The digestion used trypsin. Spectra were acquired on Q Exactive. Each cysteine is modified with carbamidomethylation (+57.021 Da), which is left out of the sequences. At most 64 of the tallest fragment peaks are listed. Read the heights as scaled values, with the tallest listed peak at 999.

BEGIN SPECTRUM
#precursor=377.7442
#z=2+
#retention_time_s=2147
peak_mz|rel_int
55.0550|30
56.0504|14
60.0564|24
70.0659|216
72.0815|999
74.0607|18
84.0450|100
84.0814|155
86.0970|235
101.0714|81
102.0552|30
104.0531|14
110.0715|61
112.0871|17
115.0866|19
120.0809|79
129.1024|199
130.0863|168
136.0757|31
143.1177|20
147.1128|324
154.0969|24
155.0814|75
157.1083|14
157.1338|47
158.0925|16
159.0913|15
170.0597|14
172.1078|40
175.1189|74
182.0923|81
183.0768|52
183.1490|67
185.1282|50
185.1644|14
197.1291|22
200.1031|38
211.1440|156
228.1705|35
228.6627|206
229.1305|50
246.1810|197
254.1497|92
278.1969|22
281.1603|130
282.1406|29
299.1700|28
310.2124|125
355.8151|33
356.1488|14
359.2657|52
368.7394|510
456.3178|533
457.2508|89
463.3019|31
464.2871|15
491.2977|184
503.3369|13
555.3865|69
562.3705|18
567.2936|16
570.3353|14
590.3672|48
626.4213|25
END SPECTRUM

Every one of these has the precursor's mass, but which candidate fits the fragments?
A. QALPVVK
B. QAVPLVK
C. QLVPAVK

QAVPLVK, candidate B.

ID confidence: high
Fragment annotation: 147.1128 y1, 246.1810 y2, 359.2657 y3, 456.3178 y4, 228.6627 y4^2, 555.3865 y5, 278.1969 y5^2, 626.4213 y6, 200.1031 b2, 299.1700 b3, 129.1024 y1-H2O, 130.0863 y1-NH3, 228.1705 y2-H2O, 182.0923 b2-H2O, 183.0768 b2-NH3, 281.1603 b3-H2O, 491.2977 b5-H2O, 590.3672 b6-H2O, 101.0714 a1, 172.1078 a2, 368.7394 precursor-H2O^2, 183.1490 int. PL-CO, 197.1291 int. VP, 211.1440 int. PL, 310.2124 int. VPL, 70.0659 Imm-P, 72.0815 Imm-V, 84.0450 Imm-Q-NH3, 84.0814 Imm-K-NH3, 86.0970 Imm-L/I